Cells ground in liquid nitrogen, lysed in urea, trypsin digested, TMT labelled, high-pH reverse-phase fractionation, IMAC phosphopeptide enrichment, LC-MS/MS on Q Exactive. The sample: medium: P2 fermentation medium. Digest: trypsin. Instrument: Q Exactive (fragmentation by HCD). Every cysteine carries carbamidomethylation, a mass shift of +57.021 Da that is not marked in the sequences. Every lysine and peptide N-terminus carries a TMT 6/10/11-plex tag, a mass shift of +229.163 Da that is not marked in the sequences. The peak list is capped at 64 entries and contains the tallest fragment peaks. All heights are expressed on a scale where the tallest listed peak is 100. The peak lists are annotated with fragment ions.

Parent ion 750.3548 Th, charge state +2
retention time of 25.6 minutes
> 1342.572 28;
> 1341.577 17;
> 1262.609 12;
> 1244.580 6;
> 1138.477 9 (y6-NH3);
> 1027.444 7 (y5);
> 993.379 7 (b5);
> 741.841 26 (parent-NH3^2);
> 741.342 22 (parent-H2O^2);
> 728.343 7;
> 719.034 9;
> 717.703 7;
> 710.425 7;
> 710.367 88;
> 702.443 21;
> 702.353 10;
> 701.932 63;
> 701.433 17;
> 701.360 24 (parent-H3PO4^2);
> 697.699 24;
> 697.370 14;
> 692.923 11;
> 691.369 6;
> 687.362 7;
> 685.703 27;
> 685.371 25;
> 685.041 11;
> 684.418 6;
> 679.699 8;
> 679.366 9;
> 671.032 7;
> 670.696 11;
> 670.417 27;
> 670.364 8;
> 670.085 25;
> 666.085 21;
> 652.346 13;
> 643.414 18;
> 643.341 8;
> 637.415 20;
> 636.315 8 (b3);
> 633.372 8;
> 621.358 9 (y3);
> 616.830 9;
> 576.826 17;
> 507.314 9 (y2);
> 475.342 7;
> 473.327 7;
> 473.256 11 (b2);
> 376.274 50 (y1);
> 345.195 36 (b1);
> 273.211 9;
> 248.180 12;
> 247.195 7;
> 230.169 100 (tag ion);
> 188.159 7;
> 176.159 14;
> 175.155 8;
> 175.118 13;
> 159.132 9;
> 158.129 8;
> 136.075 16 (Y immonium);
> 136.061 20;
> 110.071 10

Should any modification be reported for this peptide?
Yes, it has phosphorylation on Y4.

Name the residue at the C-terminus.
Residue: lysine (K).

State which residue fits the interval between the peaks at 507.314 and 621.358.
The gap is 114.044, which matches asparagine (N), residue mass 114.043.

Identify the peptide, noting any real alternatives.
1) DQYY[Phospho]NMK [highly likely]

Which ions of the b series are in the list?
b1, b2, b3 and b5.

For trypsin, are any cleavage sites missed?
The peptide contains none.

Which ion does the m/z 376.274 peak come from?
The peak at m/z 376.274 is the ion y1, which here means the last residue (K), charge 1+.